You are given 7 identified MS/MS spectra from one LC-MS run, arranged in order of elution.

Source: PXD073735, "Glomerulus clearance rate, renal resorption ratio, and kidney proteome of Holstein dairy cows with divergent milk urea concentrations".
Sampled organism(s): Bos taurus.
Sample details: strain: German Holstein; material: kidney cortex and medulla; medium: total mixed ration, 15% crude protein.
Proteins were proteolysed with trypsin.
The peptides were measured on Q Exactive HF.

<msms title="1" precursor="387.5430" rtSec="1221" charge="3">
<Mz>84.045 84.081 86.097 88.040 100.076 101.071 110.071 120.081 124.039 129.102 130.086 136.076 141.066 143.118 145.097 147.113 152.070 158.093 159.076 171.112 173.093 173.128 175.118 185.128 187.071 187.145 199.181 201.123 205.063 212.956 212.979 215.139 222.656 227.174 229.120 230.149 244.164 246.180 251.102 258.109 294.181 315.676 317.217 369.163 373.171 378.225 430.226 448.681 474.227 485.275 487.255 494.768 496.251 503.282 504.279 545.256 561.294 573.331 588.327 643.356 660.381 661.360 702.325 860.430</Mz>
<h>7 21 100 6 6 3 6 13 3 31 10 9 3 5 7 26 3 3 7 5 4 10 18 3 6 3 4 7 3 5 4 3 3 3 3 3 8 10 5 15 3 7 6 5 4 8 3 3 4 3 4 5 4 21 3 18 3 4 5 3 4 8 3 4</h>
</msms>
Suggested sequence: ATKEDIDAAVK [secure]
Mods: none
Monoisotopic mass: 1159.6085 Da
Protein: Bifunctional glutamate/proline--tRNA ligase (EPRS1, A0AAA9TMZ2)
Assignments: E-H2O immonium 84.045 | K-NH3 immonium 84.081 | L/I immonium 86.097 | D immonium 88.040 | y1-H2O 129.102 | y1-NH3 130.086 | int(AV-CO) 143.118 | a2 145.097 | y1 147.113 | int(DA-CO) 159.076 | int(AV) 171.112 | b2 173.093 | int(DA) 187.071 | int(DI-CO) 201.123 | int(DI) 229.120 | int(TK) 230.149 | y2 246.180 | int(DAA) 258.109 | y3 317.217 | int(KED) 373.171 | b4 430.226 | y5-H2O 485.275 | y9^2 494.768 | y5 503.282 | b5 545.256 | y8 860.430

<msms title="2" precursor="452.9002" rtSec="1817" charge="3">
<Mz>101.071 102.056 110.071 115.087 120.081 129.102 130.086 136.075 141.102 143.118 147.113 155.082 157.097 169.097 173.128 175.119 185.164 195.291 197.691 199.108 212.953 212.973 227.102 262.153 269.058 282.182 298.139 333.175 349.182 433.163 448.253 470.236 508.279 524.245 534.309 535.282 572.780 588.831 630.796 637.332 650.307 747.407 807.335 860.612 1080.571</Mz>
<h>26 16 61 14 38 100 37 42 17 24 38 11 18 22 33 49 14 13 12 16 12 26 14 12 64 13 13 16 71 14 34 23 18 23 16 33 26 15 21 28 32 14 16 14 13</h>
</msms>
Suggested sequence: APIPEAQDSVSSR [probable]
Mods: none
Monoisotopic mass: 1355.6681 Da
Protein: Stomatin-like protein 2, mitochondrial (STOML2, Q32LL2)
Assignments: Q immonium 101.071 | E immonium 102.056 | a2 141.102 | b2 169.097 | y1 175.119 | y2 262.153 | b3 282.182 | int(PEA) 298.139 | y3 349.182 | y4 448.253 | b5 508.279 | y5 535.282 | y6 650.307

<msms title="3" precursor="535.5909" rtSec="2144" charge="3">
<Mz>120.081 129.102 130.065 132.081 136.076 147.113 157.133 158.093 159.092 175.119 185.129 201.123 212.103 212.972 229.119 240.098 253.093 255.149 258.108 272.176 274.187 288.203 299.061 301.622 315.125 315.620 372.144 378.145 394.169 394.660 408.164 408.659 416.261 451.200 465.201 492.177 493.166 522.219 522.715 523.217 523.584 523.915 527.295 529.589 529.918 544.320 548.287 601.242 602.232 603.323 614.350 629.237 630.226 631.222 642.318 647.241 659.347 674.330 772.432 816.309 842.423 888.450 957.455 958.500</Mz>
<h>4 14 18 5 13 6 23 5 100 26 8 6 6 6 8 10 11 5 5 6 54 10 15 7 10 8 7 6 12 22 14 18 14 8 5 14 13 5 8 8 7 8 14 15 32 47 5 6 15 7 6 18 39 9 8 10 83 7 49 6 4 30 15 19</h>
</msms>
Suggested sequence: QEHDHWLDQQLR [secure]
Mods: none
Monoisotopic mass: 1603.7492 Da
Protein: Serine/threonine-protein phosphatase CPPED1 (CPPED1, Q58DC0)
Assignments: y1-NH3 158.093 | W immonium 159.092 | y1 175.119 | int(LD-CO) 201.123 | int(LD) 229.119 | b2-H2O 240.098 | int(HD) 253.093 | b2 258.108 | y2 288.203 | b5-H2O^2 315.125 | b5-NH3^2 315.620 | b6-H2O^2 408.164 | b6-NH3^2 408.659 | y3 416.261 | b7-NH3^2 465.201 | b4-NH3 493.166 | b8-H2O^2 522.219 | b8-NH3^2 522.715 | b8-NH3^2 M+1 523.217 | y4-NH3 527.295 | prec-H2O^3 529.589 | prec-NH3^3 529.918 | y4 544.320 | y8^2 548.287 | b5-H2O 629.237 | b5-NH3 630.226 | y5-NH3 642.318 | y5 659.347 | y10^2 674.330 | y6 772.432 | b6-NH3 816.309

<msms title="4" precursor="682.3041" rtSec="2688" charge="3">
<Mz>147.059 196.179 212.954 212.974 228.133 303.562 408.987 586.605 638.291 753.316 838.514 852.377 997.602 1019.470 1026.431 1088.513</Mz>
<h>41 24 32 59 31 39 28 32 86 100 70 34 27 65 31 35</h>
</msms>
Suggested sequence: LNDRLDYEC[+71.0371]VDGYENR [probable]
Mods: propionamide on C9
Monoisotopic mass: 2043.8956 Da
Assignments: b2 228.133 | y5 638.291 | y6 753.316 | y7 852.377 | b8 1019.470 | y8 1026.431

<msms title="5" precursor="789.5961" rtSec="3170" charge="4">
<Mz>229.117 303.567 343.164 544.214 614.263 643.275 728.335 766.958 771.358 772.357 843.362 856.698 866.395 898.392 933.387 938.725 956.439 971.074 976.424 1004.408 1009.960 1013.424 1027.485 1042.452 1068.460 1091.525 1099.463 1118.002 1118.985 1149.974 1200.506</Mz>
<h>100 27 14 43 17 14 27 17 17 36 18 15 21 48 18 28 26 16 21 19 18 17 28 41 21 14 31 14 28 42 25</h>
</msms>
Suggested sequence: VEIGGDGQTTDGTEPSHM[+15.9949]HYALDENYFR [probable]
Mods: oxidation on M18
Monoisotopic mass: 3154.3574 Da
Protein: Galactocerebrosidase (GALC, A0AAA9SDL9)
Assignments: b2 229.117 | y5 728.335 | y6 843.362 | y14-CH4SO^2 866.395 | y14^2 898.392 | y25^3 938.725 | y7 956.439 | y26^3 976.424 | y16^2 1013.424 | y8 1027.485 | y18^2 1099.463 | y19^2 1149.974 | y20^2 1200.506

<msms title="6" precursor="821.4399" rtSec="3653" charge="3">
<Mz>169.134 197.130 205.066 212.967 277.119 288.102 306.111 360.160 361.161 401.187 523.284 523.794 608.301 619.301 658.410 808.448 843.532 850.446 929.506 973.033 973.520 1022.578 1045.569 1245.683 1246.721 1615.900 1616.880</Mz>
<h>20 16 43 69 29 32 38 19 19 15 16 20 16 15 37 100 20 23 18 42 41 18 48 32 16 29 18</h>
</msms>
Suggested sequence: M[+15.9949]GTLVSLEPSSVTSDVGKPVLTTK [probable]
Mods: oxidation on M1
Monoisotopic mass: 2461.2986 Da
Protein: Proteasome assembly chaperone 3 (PSMG3, Q2NKS3)
Assignments: int(PV-CO) 169.134 | int(PV) 197.130 | b2 205.066 | b3-H2O 288.102 | b3 306.111 | b4-H2O 401.187 | y6 658.410 | y16^2 808.448 | y8 843.532 | y18^2 929.506 | y19^2 973.033 | y20^2 1022.578 | y12 1245.683 | y16 1615.900

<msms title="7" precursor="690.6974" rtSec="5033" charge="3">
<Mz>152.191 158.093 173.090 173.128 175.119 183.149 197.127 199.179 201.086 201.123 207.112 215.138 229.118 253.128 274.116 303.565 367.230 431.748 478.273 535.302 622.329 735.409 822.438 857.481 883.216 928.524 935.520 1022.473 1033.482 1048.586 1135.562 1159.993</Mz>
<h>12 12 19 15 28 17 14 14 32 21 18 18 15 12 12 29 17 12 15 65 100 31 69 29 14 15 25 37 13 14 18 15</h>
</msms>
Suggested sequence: AEDDQPLPGVLLSLSGGVFR [probable]
Mods: none
Monoisotopic mass: 2069.0793 Da
Protein: Uncharacterized protein (LOC515570, F1MF76)
Assignments: y1-NH3 158.093 | a2 173.090 | int(LS-CO) 173.128 | y1 175.119 | b2 201.086 | int(LS) 201.123 | int(LPGV) 367.230 | y4 478.273 | y5 535.302 | y6 622.329 | y7 735.409 | y8 822.438 | y9 935.520 | b10 1022.473 | b11 1135.562